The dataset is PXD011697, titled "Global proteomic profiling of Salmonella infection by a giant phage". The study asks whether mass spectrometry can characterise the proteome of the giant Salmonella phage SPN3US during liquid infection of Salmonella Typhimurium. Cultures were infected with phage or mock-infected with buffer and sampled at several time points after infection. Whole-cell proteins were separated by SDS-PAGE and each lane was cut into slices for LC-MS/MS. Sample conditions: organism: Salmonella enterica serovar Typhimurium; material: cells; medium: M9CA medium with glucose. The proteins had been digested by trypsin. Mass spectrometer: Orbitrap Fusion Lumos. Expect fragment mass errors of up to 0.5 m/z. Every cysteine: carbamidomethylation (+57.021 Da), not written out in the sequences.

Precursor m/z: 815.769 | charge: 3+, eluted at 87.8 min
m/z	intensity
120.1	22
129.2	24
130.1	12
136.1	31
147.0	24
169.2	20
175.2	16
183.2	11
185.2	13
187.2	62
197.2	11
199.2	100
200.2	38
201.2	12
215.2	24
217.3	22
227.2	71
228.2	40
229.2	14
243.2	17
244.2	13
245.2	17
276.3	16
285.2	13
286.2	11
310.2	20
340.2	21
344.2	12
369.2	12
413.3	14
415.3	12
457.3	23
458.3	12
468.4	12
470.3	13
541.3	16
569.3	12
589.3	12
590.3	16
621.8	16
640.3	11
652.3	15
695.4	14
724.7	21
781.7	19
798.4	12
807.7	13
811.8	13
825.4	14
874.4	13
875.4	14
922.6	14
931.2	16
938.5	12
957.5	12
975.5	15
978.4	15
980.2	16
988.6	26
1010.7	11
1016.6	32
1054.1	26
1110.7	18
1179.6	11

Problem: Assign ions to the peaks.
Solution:
m/z 147.0: y1+
m/z 310.2: y2+
m/z 457.3: y3+
m/z 724.7: y12++
m/z 931.2: y16++
m/z 227.2: b2+
m/z 340.2: b3+
m/z 938.5: b17++
m/z 640.3: y5-NH3+
m/z 199.2: a2+
m/z 120.1: imm F
m/z 136.1: imm Y

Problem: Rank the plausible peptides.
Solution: IILMNNDALGLVHQQQSLFYK, probability 0.99

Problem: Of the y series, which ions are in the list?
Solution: y1, y2, y3, y12 and y16.

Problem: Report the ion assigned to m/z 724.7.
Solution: Assignment for m/z 724.7: y12++, i.e. the last 12 residues (GLVHQQQSLFYK), charge 2+.

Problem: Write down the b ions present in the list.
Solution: b2, b3 and b17.

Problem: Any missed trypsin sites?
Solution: None present.